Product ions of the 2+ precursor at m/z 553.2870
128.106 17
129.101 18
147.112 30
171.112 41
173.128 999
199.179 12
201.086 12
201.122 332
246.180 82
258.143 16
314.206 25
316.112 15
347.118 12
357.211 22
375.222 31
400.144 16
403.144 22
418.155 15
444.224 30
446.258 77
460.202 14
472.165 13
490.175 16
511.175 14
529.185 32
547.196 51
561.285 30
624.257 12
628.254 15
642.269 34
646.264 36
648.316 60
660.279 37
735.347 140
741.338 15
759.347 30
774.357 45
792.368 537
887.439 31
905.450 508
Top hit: SILGSSDAEVK (confident, 99%)
Modified residues: none
Monoisotopic mass: 1104.5663 Da
Mass error: -6.2 ppm
Explained intensity: 89%
Bond coverage: 9 of 10
Protein match: Beta sliding clamp (Fjoh_2720, A5FGC6)
Species: Flavobacterium johnsoniae
Residues the ladder does not order: S1-I2
Assigned peaks:
128.106 17 ?
129.101 18 y1-H2O
147.112 30 y1
171.112 41 LG internal
173.128 999 a2
199.179 12 ?
201.086 12 AE internal
201.122 332 b2
246.180 82 y2
258.143 16 LGS internal
314.206 25 b3
316.112 15 DAE internal
347.118 12 GSSD internal
357.211 22 y3-H2O
375.222 31 y3
400.144 16 ?
403.144 22 SDAE internal
418.155 15 ?
444.224 30 y9-H2O 2+
446.258 77 y4
460.202 14 ?
472.165 13 ?
490.175 16 ?
511.175 14 ?
529.185 32 ?
547.196 51 ?
561.285 30 y5
624.257 12 ?
628.254 15 ?
642.269 34 ?
646.264 36 ?
648.316 60 y6
660.279 37 ?
735.347 140 y7
741.338 15 ?
759.347 30 ?
774.357 45 y8-H2O
792.368 537 y8
887.439 31 y9-H2O
905.450 508 y9

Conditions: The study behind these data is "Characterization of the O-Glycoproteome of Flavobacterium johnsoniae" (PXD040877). This sample is of Flavobacterium johnsoniae UW101 origin. Experimental condition: strain: UW101; material: soluble fraction; extract: SDS-PAGE gel bands, trypsin digest. Proteins were cut into peptides with trypsin. Instrument used: Orbitrap Fusion Lumos.